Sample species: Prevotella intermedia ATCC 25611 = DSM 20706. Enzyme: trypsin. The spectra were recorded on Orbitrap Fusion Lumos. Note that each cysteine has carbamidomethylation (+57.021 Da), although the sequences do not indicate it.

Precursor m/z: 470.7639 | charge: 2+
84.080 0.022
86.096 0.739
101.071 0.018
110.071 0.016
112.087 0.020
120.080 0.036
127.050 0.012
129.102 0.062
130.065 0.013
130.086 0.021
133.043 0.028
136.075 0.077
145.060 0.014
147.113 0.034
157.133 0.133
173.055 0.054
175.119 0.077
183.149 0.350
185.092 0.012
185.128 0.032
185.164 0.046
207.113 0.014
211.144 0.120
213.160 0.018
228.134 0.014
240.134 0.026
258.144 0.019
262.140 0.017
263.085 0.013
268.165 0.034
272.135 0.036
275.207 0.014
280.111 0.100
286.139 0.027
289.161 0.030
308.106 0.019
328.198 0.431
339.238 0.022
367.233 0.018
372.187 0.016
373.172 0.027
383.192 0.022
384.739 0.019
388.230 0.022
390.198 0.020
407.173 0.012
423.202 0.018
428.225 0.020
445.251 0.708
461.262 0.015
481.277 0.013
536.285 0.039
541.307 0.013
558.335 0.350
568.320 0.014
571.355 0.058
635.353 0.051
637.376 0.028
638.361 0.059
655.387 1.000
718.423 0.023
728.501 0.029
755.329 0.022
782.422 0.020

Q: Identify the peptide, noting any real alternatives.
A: GDIPIGVNR
Est. probability: 99%
Other contenders: nothing close

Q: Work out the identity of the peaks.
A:
86.10 → imm L/I
112.09 → imm R-NH3
145.06 → a2
173.06 → b2
175.12 → y1
183.15 → internal IP-CO
211.14 → internal IP
258.14 → a3
268.17 → internal PIG
272.14 → y2-NH3
286.14 → b3
289.16 → y2
328.20 → y6 2+
367.23 → internal PIGV
383.19 → b4
384.74 → y7 2+
388.23 → y3
428.23 → y4-NH3
445.25 → y4
481.28 → internal PIGVN
541.31 → y5-NH3
558.34 → y5
638.36 → y6-NH3
655.39 → y6
Apparently also in the isolation window: CFVLM[Oxidation]TR (2+), giving b2 308.11, b3 407.17, y3 423.20, y4 536.29, y5 635.35, y6 782.42